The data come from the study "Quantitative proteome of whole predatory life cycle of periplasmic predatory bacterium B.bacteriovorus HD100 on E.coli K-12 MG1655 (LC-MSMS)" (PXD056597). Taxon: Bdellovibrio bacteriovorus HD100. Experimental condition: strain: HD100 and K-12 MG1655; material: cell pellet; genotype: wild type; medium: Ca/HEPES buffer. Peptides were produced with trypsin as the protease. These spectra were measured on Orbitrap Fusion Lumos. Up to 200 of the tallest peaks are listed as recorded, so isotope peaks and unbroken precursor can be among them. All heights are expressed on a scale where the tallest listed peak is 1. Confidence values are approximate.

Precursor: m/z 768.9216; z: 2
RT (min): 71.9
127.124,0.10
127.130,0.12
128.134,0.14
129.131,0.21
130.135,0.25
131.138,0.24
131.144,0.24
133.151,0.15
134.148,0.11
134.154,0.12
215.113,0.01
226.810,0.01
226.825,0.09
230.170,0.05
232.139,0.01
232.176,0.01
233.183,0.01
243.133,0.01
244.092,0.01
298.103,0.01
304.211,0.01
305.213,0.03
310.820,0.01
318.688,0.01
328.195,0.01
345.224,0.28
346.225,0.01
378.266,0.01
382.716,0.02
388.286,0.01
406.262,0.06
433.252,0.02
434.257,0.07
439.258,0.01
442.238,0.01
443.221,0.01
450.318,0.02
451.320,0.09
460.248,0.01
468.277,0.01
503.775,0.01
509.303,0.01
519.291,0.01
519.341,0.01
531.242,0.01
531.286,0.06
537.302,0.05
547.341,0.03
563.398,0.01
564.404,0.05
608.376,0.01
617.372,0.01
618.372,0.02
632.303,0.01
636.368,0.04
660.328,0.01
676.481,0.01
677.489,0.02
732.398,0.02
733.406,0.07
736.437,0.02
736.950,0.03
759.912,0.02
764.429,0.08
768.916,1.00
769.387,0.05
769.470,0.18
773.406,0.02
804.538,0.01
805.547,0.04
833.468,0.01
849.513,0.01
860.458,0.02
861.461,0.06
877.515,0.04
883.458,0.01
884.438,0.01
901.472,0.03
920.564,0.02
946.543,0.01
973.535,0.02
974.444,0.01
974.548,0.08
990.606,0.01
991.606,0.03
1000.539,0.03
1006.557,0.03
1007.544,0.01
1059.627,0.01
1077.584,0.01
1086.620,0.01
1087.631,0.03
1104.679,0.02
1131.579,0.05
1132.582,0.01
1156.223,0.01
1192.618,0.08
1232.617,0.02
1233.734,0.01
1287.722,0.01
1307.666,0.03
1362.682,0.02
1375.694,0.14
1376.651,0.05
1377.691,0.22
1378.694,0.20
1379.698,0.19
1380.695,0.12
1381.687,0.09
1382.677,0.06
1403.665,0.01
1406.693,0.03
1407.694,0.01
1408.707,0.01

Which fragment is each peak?
232.14 y2 +GR | 345.22 y3 +L | 460.25 y4 +D | 531.29 y5 +A | 660.33 y6 +E | 773.41 y7 +L | 901.47 y8 +Q | 1000.54 y9 +V | 1131.58 y10 +M | 406.26 b1 +(tmtpro)-T | 537.30 b2 +M | 636.37 b3 +V | 764.43 b4 +Q | 877.52 b5 +L | 1006.56 b6 +E | 1077.58 b7 +A | 1192.62 b8 +D | 215.11 y2-NH3 | 328.20 y3-NH3 | 442.24 y4-H2O | 443.22 y4-NH3 | 883.46 y8-H2O | 884.44 y8-NH3 | 519.29 b2-H2O | 378.27 a1 | 509.30 a2 | 608.38 a3 | 736.44 a4 | 849.51 a5 | 759.91 p-H2O^2+ | 768.92 p^2+ | 305.21 tag ion | 127.12 reporter ion | 127.13 reporter ion | 128.13 reporter ion | 129.13 reporter ion | 130.14 reporter ion | 131.14 reporter ion | 131.14 reporter ion | 133.15 reporter ion | 134.15 reporter ion | 134.15 reporter ion | 346.23 y3 13C | 1132.58 y10 13C

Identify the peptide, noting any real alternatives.
(tmtpro)-TMVQLEADLGR
Confidence in the match: secure
Looks chimeric with: (tmtpro)-EIADQLLK(tmtpro) [z=2] - 451.32 y1 | 547.34 b2 | 564.40 y2 | 618.37 b3 | 677.49 y3 | 733.41 b4 | 805.55 y4 | 861.46 b5 | 920.56 y5 | 974.55 b6 | 991.61 y6 | 1087.63 b7